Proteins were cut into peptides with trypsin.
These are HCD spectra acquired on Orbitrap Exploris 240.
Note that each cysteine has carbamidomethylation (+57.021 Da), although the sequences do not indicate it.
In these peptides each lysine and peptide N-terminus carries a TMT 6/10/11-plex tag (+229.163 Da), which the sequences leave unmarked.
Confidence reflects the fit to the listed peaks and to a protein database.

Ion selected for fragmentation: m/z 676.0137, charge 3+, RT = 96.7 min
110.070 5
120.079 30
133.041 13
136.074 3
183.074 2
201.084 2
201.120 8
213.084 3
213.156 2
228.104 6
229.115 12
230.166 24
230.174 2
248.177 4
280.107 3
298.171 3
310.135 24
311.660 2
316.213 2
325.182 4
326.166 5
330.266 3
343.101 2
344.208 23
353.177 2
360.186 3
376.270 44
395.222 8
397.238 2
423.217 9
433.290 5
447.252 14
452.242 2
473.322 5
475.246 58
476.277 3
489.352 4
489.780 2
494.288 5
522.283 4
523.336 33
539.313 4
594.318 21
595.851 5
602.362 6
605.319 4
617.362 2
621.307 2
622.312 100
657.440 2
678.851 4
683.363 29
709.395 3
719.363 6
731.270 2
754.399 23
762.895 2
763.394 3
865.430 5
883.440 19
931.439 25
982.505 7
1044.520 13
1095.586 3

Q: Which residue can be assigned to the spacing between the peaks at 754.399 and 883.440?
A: The spacing comes out at 129.041. That corresponds to glutamate (E), residue mass 129.043.

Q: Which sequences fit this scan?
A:
1. NMFPPN(deam)LVEACFK 95%

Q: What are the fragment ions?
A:
| m/z | ion |
|---|---|
| 376.270 | y1 +K |
| 523.336 | y2 +F |
| 683.363 | y3 +C |
| 754.399 | y4 +A |
| 883.440 | y5 +E |
| 982.505 | y6 +V |
| 1095.586 | y7 +L |
| 344.208 | b1 +N |
| 475.246 | b2 +M |
| 622.312 | b3 +F |
| 719.363 | b4 +P |
| 931.439 | b6 +PN(deam) |
| 1044.520 | b7 +L |
| 865.430 | y5-H2O |
| 316.213 | a1 |
| 447.252 | a2 |
| 594.318 | a3 |
| 183.074 | int(EA-H2O) |
| 201.084 | int(EA) |
| 201.120 | int(N(deam)L-CO) |
| 213.084 | int(PN(deam)) |
| 213.156 | int(LV) |
| 229.115 | int(N(deam)L) |
| 310.135 | int(PPN(deam)) |
| 326.166 | int(PN(deam)L) |
| 423.217 | int(PPN(deam)L) |
| 522.283 | int(PPN(deam)LV) |
| 120.079 | F immonium |
| 133.041 | C(cam) immonium |
| 230.166 | intact tag |

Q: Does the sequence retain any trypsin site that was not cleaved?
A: No.